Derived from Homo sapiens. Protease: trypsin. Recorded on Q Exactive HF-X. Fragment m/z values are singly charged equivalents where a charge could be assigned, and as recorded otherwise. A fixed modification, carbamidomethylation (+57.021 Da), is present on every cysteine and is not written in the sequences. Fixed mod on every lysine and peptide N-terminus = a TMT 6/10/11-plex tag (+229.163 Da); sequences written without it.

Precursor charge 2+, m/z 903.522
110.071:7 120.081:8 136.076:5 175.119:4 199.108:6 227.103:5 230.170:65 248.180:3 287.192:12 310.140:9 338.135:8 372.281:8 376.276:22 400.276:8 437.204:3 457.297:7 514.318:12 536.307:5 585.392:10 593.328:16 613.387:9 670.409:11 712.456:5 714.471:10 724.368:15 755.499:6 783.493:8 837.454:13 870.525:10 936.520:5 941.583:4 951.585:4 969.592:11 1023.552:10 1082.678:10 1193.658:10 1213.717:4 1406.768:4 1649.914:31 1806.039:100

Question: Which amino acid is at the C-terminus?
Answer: Lysine [K].

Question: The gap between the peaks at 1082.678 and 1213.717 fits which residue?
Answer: The two peaks differ by 131.039; this matches methionine (M), residue mass 131.040.

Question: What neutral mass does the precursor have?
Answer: Taking the proton mass 1.00728 off the m/z and then multiplying by 2 gives 1805.029 Da.

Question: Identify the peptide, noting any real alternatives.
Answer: GLGGVGLSVIMGCK, almost certain, 99%

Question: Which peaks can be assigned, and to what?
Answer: 230.170 (tag ion); 287.192 (b1); 372.281 (a2); 376.276 (y1); 400.276 (b2); 457.297 (b3); 514.318 (b4); 536.307 (y2); 585.392 (a5); 593.328 (y3); 613.387 (b5); 670.409 (b6); 724.368 (y4); 755.499 (a7); 783.493 (b7); 837.454 (y5); 870.525 (b8); 936.520 (y6); 951.585 (b9-H2O); 969.592 (b9); 1023.552 (y7); 1082.678 (b10); 1193.658 (y9); 1213.717 (b11); 1406.768 (y12); 1806.039 (prec)

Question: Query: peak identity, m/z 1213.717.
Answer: m/z 1213.717 is b11: the first 11 residues (GLGGVGLSVIM), charge 1+.